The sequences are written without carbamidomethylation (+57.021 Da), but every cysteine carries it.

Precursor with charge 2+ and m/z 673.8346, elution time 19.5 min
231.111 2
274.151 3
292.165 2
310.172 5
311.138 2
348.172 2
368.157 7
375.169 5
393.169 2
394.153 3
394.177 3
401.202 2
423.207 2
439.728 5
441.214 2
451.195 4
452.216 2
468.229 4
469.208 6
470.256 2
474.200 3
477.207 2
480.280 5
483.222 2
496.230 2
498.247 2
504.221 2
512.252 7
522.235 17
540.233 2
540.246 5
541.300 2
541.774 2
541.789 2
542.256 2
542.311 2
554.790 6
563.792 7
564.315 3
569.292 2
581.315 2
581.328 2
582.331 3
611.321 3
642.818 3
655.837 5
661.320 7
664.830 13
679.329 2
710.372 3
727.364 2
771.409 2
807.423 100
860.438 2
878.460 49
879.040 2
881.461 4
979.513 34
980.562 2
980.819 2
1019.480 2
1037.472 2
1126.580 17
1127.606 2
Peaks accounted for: 310.172 -> y(2); 480.280 -> y(4); 581.328 -> y(5); 710.372 -> y(6); 807.423 -> y(7); 878.460 -> y(8); 439.728 -> y(8) 2+; 979.513 -> y(9); 1126.580 -> y(10); 563.792 -> y(10) 2+; 368.157 -> b(3); 469.208 -> b(4); 540.246 -> b(5); 292.165 -> y(2)-H2O; 860.438 -> y(8)-H2O; 554.790 -> y(10)-H2O 2+; 451.195 -> b(4)-H2O; 522.235 -> b(5)-H2O; 1019.480 -> b(10)-H2O; 441.214 -> a(4); 512.252 -> a(5); 664.830 -> parent-H2O 2+; 311.138 -> int(YF); 401.202 -> int(ETGL); 483.222 -> int(YFTA); 661.320 -> int(PETGLY)
Rank 1: GYFTAPETGLYK (confidence 99%)
Monoisotopic mass: 1345.6554 Da; Cleavages seen: 8 of 11; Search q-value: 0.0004; Protein: Flocculin (DAPK24_021110, A0AAV5R4K7); Position in protein: 117-128; Measured neutral mass: 1345.655 Da; Order not fixed by the main ion series: G1-Y2, G9-L10, Y11-K12

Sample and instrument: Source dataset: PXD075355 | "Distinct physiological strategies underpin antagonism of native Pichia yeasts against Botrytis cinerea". The study covers Pichia kudriavzevii and Pichia kluyveri. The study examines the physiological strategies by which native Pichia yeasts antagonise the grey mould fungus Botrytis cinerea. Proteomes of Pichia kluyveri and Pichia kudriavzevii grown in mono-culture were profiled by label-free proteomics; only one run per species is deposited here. Recorded for this sample: material: cells from culture; treatment: mono-culture. Protein cleavage by trypsin. The measurements were made on timsTOF Pro.